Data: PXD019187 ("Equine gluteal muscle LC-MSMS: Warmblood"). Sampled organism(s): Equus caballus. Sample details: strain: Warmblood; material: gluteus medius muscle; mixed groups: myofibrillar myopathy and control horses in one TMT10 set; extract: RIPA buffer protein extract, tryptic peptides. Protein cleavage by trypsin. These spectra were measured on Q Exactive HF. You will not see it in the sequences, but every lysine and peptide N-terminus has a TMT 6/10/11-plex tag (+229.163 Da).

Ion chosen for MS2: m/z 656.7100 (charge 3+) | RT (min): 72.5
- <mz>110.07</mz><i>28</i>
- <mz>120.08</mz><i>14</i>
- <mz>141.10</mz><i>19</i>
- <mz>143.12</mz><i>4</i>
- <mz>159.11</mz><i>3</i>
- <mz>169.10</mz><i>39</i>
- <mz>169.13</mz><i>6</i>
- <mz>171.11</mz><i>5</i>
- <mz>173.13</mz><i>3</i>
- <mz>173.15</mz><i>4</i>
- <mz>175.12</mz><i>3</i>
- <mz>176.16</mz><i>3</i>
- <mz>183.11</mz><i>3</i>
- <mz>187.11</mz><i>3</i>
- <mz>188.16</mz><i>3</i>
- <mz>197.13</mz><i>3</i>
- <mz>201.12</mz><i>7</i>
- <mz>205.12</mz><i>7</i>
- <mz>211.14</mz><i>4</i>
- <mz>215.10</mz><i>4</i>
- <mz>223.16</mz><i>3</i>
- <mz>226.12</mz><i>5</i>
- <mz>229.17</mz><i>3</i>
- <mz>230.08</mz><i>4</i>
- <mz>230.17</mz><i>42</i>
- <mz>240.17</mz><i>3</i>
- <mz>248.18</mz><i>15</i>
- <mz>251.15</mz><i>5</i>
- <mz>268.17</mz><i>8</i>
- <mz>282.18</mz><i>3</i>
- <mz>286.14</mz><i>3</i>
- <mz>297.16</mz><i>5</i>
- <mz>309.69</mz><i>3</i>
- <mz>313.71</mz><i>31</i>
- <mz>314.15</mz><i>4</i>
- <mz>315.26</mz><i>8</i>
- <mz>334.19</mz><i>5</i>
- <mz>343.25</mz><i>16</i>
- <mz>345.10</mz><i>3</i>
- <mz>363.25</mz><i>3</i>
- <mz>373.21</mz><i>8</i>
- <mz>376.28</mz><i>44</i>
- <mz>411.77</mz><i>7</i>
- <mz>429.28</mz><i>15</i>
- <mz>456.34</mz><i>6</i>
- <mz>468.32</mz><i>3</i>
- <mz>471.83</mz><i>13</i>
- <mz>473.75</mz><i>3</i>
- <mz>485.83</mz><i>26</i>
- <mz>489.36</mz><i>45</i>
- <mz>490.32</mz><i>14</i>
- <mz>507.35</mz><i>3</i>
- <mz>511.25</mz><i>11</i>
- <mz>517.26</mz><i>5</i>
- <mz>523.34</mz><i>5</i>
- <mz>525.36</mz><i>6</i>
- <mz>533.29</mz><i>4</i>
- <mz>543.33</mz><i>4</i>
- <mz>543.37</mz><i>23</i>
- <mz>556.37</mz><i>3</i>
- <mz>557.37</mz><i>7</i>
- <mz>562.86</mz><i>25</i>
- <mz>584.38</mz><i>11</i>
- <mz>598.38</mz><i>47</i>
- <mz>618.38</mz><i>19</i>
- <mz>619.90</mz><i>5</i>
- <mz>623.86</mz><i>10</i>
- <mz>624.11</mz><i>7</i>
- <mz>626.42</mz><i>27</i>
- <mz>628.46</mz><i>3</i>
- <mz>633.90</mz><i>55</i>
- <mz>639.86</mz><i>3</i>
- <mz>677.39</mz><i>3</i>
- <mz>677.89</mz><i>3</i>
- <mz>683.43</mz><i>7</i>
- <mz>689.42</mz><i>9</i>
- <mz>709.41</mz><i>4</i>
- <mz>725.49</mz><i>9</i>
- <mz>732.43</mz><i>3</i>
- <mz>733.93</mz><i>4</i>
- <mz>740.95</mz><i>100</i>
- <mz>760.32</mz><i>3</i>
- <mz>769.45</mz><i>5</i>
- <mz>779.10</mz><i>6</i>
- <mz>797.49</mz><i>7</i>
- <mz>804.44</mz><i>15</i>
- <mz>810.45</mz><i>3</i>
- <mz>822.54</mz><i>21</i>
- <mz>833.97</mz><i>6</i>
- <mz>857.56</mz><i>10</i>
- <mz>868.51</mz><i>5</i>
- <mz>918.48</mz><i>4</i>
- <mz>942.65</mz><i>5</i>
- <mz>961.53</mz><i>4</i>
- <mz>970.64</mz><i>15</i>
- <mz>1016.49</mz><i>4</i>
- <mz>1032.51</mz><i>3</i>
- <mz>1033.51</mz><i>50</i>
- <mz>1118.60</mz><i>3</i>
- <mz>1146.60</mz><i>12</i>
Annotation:
110.07  imm. H
120.08  imm. F
230.17  intact tag
313.71  y3 2+
315.26  a1
334.19  int. PVH
343.25  b1
345.10  int. DND
363.25  y4 2+
376.28  y1
411.77  y5 2+
468.32  y6 2+
489.36  y2
490.32  b2
618.38  b3
626.42  y3
689.42  b4
725.49  y4
804.44  b5
822.54  y5
918.48  b6
1016.49  b7-NH3
1033.51  b7
1118.60  a8
1146.60  b8
Shortlist:
1. LFQADNDLPVHLK (firm)
Modifications: only the fixed ones
Chemical formula: C85[13C]8H148N20[15N]2O24
Error: -8.3 ppm
Matched intensity: 39%
Precursor neutral mass: 1967.108 Da